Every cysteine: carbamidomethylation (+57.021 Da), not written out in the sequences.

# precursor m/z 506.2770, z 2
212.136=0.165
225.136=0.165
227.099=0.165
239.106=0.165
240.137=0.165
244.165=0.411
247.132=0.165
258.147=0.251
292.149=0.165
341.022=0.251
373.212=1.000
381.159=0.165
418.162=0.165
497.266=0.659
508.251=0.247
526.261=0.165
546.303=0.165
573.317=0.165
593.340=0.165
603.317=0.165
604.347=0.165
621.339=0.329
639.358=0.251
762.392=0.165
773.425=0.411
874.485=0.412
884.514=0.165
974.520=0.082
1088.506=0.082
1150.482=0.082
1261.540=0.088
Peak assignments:
| m/z | ion |
|---|---|
| 373.21 | y3 |
| 573.32 | y5 |
| 773.43 | y7 |
| 874.49 | y8 |
| 526.26 | b5 |
| 639.36 | b6 |
| 258.15 | y2-H2O |
| 508.25 | b5-H2O |
| 621.34 | b6-H2O |
| 497.27 | precursor-H2O²⁺ |
Peptide call: HTISSLPEK - high, 99%
Modified residues: none | Chemical formula: C44H74N12O15 | Mass error: -0.2 ppm | Bonds covered: 5 of 8 | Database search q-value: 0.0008 | Order not shown by the fragments: I3-S4, P7-K9

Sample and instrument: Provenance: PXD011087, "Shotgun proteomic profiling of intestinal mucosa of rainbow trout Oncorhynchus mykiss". Species: Oncorhynchus mykiss. Proteins were digested with trypsin. MS instrument: TripleTOF 5600.